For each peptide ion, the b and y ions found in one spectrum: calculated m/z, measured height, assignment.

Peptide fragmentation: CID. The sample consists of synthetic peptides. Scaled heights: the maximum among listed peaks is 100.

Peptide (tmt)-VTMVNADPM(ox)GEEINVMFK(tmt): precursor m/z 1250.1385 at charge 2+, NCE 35
376.276	7	y1
430.286	2	b2
523.344	2	y2
561.327	10	b3
654.385	5	y3
660.395	12	b4
774.438	10	b5
845.475	7	b6
867.496	7	y5
960.502	100	b7
980.580	5	y6
1109.623	7	y7
1204.590	5	b9
1295.687	5	y9
1539.775	51	y11
1654.802	2	y12
1839.882	7	y14

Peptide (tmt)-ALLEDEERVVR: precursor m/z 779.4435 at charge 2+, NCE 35
301.207	3	b1
373.256	4	y3
414.291	4	b2
516.259	2	y8++
527.375	4	b3
529.357	13	y4
572.801	1	y9++
593.319	4	b8++
629.344	3	y10++
642.854	3	b9++
656.418	15	b4
658.399	11	y5
692.388	18	b10++
771.445	100	b5
787.442	11	y6
900.488	8	b6
902.469	7	y7
1029.530	9	b7
1031.512	2	y8
1144.596	2	y9
1185.631	2	b8
1257.680	2	y10
1284.700	1	b9
1383.768	10	b10

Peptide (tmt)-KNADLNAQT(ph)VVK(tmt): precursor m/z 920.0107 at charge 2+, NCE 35
358.265	3	b1
376.276	100	y1
443.253	3	b6++
472.308	48	b2
475.344	36	y2
477.765	5	y6++
534.786	6	y7++
542.801	5	b8++
543.345	3	b3
574.413	28	y3
591.328	3	y8++
633.308	4	b9++
648.842	8	y9++
658.372	8	b4
682.842	5	b10++
684.360	64	y10++
732.376	83	b11++
741.382	3	y11++
755.427	26	y4
771.456	7	b5
883.485	33	y5
885.499	9	b6
954.522	4	y6
956.536	7	b7
1068.565	3	y7
1084.595	1	b8
1265.609	16	b9
1296.676	1	y9
1364.677	19	b10
1367.713	15	y10
1463.746	20	b11
1481.756	11	y11

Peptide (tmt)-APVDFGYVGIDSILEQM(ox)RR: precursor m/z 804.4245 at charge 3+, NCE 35
301.207	25	b1
524.782	50	y8++
612.355	75	b4
816.445	12	b6
900.459	100	y15++
979.509	25	b7
1056.033	88	y18++
1078.577	12	b8
1119.077	12	b18++
1363.710	38	b11

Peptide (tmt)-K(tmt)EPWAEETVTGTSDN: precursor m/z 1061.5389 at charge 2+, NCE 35
493.189	1	y5
587.428	10	b1
594.237	8	y6
664.866	19	b7++
693.305	8	y7
715.390	33	b8++
716.471	24	b2
764.924	40	b9++
794.353	1	y8
813.523	2	b3
815.448	39	b10++
843.959	13	b11++
894.483	30	b12++
937.999	6	b13++
995.512	100	b14++
999.603	13	b4
1070.640	5	b5
1199.682	10	b6
1328.725	13	b7
1406.607	6	y13
1429.773	10	b8
1528.841	21	b9
1629.889	5	b10

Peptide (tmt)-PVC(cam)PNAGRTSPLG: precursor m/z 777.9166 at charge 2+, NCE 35
286.176	9	y3
327.223	2	b1
344.193	1	y7++
373.208	2	y4
426.291	34	b2
541.292	26	b8++
565.275	4	y11++
586.322	51	b3
591.816	12	b9++
614.809	4	y12++
630.357	49	y6
635.332	27	b10++
683.375	12	b4
687.378	76	y7
740.401	45	b12++
758.416	14	y8
797.418	16	b5
868.455	17	b6
872.458	7	y9
925.476	14	b7
969.511	100	y10
1081.577	1	b8
1129.542	55	y11
1182.625	2	b9
1228.610	17	y12
1269.657	4	b10

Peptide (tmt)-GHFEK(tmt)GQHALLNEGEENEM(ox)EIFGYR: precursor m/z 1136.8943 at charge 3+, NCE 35
395.204	6	y3
542.272	12	y4
621.853	19	b7++
655.356	12	y5
690.383	31	b8++
700.362	19	b4
725.901	69	b9++
782.443	38	b10++
838.985	69	b11++
896.007	62	b12++
923.402	6	y15++
931.434	12	y7
960.528	88	b13++
979.944	6	y16++
989.039	12	b14++
1053.560	44	b15++
1057.620	19	b5
1060.477	6	y8
1083.992	100	y18++
1114.641	19	b6
1118.082	56	b16++
1174.520	19	y9
1175.103	25	b17++
1176.532	12	y20++
1239.624	31	b18++
1242.700	12	b7
1303.562	12	y10
1313.142	12	b19++
1355.161	19	y21++
1377.663	19	b20++
1379.758	6	b8
1434.205	12	b21++
1489.626	31	y12
1507.740	19	b22++
1618.669	38	y13
1732.712	19	y14
1845.796	12	y15
1958.880	12	y16